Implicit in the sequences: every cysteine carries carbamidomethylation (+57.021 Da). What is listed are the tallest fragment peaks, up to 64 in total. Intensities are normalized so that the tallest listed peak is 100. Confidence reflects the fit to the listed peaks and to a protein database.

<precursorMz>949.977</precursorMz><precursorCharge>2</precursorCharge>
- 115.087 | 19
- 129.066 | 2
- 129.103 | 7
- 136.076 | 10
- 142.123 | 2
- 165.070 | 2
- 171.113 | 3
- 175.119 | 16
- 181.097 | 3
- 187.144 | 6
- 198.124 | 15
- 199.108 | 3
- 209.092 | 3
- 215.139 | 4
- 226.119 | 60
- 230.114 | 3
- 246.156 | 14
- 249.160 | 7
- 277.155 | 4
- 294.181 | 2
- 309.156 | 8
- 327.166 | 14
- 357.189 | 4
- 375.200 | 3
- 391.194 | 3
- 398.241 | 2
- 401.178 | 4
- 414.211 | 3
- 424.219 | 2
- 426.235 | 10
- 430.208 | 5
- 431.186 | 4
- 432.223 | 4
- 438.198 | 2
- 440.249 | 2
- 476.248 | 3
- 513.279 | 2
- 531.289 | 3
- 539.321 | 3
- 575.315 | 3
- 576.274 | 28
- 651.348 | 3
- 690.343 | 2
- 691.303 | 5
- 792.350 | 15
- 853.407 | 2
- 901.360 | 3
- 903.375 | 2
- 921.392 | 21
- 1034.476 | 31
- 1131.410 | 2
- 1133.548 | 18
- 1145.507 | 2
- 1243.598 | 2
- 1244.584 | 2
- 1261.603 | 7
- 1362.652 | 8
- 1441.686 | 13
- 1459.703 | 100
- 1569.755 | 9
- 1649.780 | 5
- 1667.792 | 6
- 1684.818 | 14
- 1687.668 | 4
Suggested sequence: ITPQPTQVLETDGQSER [very high, 99%]
Modified residues: none
Chemical formula: C79H131N23O31
Intensity explained: 77%
Backbone bonds with an ion: 12 of 16
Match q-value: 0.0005
Observed mass: 1897.939 Da
Fragment ions:
- 115.087 | 19 <unassigned>
- 129.066 | 2 <unassigned>
- 129.103 | 7 <unassigned>
- 136.076 | 10 <unassigned>
- 142.123 | 2 <unassigned>
- 165.070 | 2 <unassigned>
- 171.113 | 3 <int TP-CO>
- 175.119 | 16 <y1>
- 181.097 | 3 <int TP-H2O>
- 187.144 | 6 <a2>
- 198.124 | 15 <int PQ-CO>
- 199.108 | 3 <int TP>
- 209.092 | 3 <unassigned>
- 215.139 | 4 <b2>
- 226.119 | 60 <int PQ>
- 230.114 | 3 <int TQ>
- 246.156 | 14 <unassigned>
- 249.160 | 7 <unassigned>
- 277.155 | 4 <unassigned>
- 294.181 | 2 <b3-H2O>
- 309.156 | 8 <int TPQ-H2O>
- 327.166 | 14 <int TPQ>
- 357.189 | 4 <unassigned>
- 375.200 | 3 <unassigned>
- 391.194 | 3 <y3>
- 398.241 | 2 <unassigned>
- 401.178 | 4 <unassigned>
- 414.211 | 3 <unassigned>
- 424.219 | 2 <int TPQP>
- 426.235 | 10 <int PTQV>
- 430.208 | 5 <unassigned>
- 431.186 | 4 <unassigned>
- 432.223 | 4 <unassigned>
- 438.198 | 2 <unassigned>
- 440.249 | 2 <b4>
- 476.248 | 3 <unassigned>
- 513.279 | 2 <unassigned>
- 531.289 | 3 <unassigned>
- 539.321 | 3 <int PTQVL>
- 575.315 | 3 <unassigned>
- 576.274 | 28 <y5>
- 651.348 | 3 <int PQPTQV>
- 690.343 | 2 <unassigned>
- 691.303 | 5 <y6>
- 792.350 | 15 <y7>
- 853.407 | 2 <unassigned>
- 901.360 | 3 <unassigned>
- 903.375 | 2 <y8-H2O>
- 921.392 | 21 <y8>
- 1034.476 | 31 <y9>
- 1131.410 | 2 <unassigned>
- 1133.548 | 18 <y10>
- 1145.507 | 2 <unassigned>
- 1243.598 | 2 <y11-H2O>
- 1244.584 | 2 <y11-NH3>
- 1261.603 | 7 <y11>
- 1362.652 | 8 <y12>
- 1441.686 | 13 <y13-H2O>
- 1459.703 | 100 <y13>
- 1569.755 | 9 <y14-H2O>
- 1649.780 | 5 <unassigned>
- 1667.792 | 6 <y15-NH3>
- 1684.818 | 14 <y15>
- 1687.668 | 4 <unassigned>

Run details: Organisms in this study: Spodoptera frugiperda and Trichoplusia ni. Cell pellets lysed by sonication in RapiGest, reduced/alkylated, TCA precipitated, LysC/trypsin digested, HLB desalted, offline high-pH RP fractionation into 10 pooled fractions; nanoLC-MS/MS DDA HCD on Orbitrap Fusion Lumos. The sample: strain: Sf21; material: cells; extract: tryptic peptides, high pH reversed-phase prefractionated; method: MaxQuant Andromeda peak list, HCD FTMS. Enzyme: trypsin. The software merged each recognised isotope cluster into one peak at charge 1.